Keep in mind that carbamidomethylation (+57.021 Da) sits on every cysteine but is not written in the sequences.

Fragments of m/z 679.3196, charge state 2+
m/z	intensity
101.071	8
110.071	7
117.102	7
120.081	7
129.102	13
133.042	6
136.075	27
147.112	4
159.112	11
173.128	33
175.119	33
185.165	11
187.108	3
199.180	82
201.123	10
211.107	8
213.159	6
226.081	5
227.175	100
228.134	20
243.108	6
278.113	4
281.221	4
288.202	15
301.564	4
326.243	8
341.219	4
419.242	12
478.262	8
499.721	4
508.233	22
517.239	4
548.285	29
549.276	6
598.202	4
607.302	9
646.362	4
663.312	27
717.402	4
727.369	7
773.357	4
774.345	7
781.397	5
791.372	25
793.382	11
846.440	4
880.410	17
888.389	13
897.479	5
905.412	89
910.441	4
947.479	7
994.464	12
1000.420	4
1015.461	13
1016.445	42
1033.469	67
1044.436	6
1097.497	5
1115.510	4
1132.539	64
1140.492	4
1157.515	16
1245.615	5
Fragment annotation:
175.119 y1
478.262 y4
607.302 y5
793.382 y6
880.410 y7
994.464 y8
1157.515 y9
201.123 b2
1140.492 y9-NH3
173.128 a2
136.075 imm Y
Leading candidate: SIYNSWETTTR
Estimated probability: 0.99
Not ruled out: none
Modifications: none | Monoisotopic mass: 1356.6310 Da | Precursor mass error: -4.7 ppm | Explained intensity: 18% | Cleavages seen: 7 of 10 | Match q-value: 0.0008 | Neutral mass: 1356.625 Da | Residues the ladder does not order: S1-I2
Probable second peptide in the scan: LLVQNQDEMIR/2 at m/z 679.86, with b2 227.175, y2 288.202, b3 326.243, y3 419.242, y4 548.285, y5 663.312, y6 791.372, y7 905.412, y8 1033.469, y9 1132.539

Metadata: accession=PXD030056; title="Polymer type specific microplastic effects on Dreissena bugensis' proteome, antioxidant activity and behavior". Biological source: Dreissena rostriformis bugensis. Proteins were subjected to digestion with trypsin. Measurements were performed with Q Exactive HF-X as the instrument.